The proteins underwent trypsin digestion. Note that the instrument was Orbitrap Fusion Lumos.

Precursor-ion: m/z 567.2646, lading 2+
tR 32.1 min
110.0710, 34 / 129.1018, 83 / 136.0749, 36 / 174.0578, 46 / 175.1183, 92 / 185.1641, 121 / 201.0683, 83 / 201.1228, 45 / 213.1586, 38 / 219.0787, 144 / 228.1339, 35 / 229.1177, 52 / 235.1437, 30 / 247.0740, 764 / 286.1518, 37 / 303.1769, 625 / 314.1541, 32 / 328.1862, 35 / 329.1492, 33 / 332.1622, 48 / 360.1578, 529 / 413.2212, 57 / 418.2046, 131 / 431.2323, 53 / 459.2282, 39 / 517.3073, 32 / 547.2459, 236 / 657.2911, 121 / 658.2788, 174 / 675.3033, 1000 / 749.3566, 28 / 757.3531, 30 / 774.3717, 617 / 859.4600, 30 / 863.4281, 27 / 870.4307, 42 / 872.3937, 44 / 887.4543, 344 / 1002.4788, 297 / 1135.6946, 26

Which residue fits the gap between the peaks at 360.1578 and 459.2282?
Measured gap 99.0704 versus residue mass 99.0684: a match to valine (V).

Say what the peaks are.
[(675.3033, "y5"), (247.0740, "b2"), (303.1769, "y2"), (774.3717, "y6"), (360.1578, "b3"), (887.4543, "y7"), (1002.4788, "y8"), (547.2459, "y4"), (658.2788, "y5-NH3"), (219.0787, "a2"), (418.2046, "y3"), (185.1641, "int(LV-CO)"), (657.2911, "y5-H2O"), (175.1183, "y1"), (431.2323, "a4"), (229.1177, "int(DL)"), (332.1622, "a3"), (201.1228, "int(DL-CO)"), (870.4307, "y7-NH3"), (459.2282, "b4"), (213.1586, "int(LV)"), (286.1518, "y2-NH3"), (328.1862, "int(DLV)"), (228.1339, "int(VQ)"), (329.1492, "y5-H2O++")]

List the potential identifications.
MDLVQEDQR (near certain, 99%)

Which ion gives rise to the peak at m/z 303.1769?
m/z 303.1769 is due to y2, that is, the last 2 residues (QR), charge 1+.

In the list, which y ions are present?
y1, y2, y3, y4, y5, y6, y7 and y8.

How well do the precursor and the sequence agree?
-3.2 ppm, based on a calculated m/z of 567.2664.

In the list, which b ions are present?
b2, b3 and b4.